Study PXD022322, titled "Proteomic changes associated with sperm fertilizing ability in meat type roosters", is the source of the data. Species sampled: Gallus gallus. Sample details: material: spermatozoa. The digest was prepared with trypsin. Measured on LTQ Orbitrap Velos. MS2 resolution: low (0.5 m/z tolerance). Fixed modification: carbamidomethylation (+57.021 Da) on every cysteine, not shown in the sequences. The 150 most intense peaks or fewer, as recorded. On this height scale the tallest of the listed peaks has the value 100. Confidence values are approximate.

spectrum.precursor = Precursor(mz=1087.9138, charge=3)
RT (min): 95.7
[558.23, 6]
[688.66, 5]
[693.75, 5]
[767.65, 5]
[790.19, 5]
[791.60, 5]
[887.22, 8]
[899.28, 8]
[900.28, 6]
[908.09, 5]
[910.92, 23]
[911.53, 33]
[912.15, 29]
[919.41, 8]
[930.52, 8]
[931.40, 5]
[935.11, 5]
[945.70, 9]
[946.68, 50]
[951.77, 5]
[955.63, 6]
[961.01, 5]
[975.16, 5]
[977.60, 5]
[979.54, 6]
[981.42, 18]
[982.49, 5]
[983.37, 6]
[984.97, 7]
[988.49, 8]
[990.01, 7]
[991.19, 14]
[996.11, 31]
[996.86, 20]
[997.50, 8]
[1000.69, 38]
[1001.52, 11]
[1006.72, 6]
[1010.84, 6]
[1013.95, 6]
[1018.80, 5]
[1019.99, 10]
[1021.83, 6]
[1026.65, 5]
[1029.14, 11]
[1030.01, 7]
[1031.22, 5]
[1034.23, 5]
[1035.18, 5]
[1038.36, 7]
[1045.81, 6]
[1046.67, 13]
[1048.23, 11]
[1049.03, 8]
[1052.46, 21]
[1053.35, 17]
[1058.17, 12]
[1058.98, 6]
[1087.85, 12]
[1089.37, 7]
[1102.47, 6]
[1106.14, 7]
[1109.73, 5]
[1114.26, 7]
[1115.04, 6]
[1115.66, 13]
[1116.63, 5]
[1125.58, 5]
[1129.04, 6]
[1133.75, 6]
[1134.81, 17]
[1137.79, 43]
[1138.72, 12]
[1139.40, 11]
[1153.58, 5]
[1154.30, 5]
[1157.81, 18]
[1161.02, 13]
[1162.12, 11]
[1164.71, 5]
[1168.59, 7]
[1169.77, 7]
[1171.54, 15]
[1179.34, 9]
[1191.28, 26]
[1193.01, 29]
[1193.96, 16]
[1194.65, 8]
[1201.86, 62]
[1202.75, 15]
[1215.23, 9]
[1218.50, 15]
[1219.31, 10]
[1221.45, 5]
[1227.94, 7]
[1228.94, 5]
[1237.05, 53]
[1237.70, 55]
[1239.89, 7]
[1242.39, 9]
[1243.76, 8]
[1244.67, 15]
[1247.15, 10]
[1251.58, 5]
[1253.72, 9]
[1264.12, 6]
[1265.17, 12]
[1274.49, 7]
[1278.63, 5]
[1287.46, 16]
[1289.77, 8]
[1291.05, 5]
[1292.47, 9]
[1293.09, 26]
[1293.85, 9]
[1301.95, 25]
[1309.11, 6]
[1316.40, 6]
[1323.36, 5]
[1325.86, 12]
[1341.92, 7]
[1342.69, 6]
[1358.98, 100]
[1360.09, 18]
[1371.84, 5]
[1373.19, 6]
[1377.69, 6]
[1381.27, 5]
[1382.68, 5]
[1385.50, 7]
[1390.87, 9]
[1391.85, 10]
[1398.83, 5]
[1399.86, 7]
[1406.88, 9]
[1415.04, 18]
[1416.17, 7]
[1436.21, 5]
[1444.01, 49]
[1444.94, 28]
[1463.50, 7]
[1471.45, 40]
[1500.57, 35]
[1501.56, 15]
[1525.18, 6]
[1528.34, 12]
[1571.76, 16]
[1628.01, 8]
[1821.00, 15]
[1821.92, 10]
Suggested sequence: YVIGLNEAQLGIVAPFWFKDTFVNAVGHR (99%)
PTMs: none
Elemental formula: C155H229N39O39
Monoisotopic mass: 3260.7135 Da
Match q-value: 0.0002
Organism: Gallus gallus
Measured neutral mass: 3260.720 Da
Fragment ions: y10 1115.66, y11 +K 1243.76, y12 +F 1390.87, y15 +PFW 1821.00, y15(2+) 910.92, y16(2+) +A 946.68, y17(2+) +V 996.11, y18(2+) +I 1052.46, y20(2+) +LG 1137.79, y21(2+) +Q 1201.86, y22(2+) +A 1237.05, y23(2+) +E 1301.95, y24(2+) +N 1358.98, y26(2+) +GL 1444.01, y27(2+) +I 1500.57, b9 988.49, b12-H2O 1253.72, y9 or y27(3+) 1000.69, y10 iso1 1116.63, y15 iso1 1821.92